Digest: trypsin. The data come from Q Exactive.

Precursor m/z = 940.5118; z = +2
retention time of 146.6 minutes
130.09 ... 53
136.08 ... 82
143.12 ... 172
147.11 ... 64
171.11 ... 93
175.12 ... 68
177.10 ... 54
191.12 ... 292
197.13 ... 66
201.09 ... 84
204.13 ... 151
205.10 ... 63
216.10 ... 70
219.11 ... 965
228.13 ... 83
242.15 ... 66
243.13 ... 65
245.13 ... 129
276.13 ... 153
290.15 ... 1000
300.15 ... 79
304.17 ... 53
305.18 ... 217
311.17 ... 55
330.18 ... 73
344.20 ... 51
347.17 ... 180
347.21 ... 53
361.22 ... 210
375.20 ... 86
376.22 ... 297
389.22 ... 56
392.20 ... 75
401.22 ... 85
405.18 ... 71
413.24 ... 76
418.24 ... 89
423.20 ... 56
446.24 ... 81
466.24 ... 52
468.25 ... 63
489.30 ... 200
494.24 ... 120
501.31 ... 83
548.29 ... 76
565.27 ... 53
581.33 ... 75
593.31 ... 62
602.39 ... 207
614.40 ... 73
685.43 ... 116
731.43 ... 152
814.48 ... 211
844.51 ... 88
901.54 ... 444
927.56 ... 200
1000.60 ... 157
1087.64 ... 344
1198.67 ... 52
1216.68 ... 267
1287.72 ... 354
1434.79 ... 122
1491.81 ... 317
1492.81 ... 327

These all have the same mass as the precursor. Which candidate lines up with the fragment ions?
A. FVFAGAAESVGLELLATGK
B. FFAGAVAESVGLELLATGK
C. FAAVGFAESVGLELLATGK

Which one? C, FAAVGFAESVGLELLATGK.

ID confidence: near certain, 99%
Peak identities:
m/z 130.09: y1-NH3
m/z 143.12: internal-AV-CO
m/z 147.11: y1
m/z 171.11: internal-AV
m/z 177.10: internal-GF-CO
m/z 191.12: a2
m/z 201.09: internal-AE
m/z 204.13: y2
m/z 205.10: internal-GF
m/z 219.11: b2
m/z 228.13: internal-AVG
m/z 242.15: internal-AAV
m/z 243.13: internal-LE
m/z 276.13: internal-GFA
m/z 290.15: b3
m/z 300.15: internal-GLE
m/z 304.17: internal-VGF
m/z 305.18: y3
m/z 361.22: a4
m/z 375.20: internal-AVGF
m/z 376.22: y4
m/z 389.22: b4
m/z 405.18: internal-GFAE
m/z 413.24: internal-GLEL
m/z 418.24: a5
m/z 446.24: b5
m/z 489.30: y5
m/z 593.31: b6
m/z 602.39: y6
m/z 731.43: y7
m/z 844.51: y8
m/z 901.54: y9
m/z 1000.60: y10
m/z 1087.64: y11
m/z 1198.67: y12-H2O
m/z 1216.68: y12
m/z 1287.72: y13
m/z 1434.79: y14
m/z 1491.81: y15
m/z 1492.81: y15 13C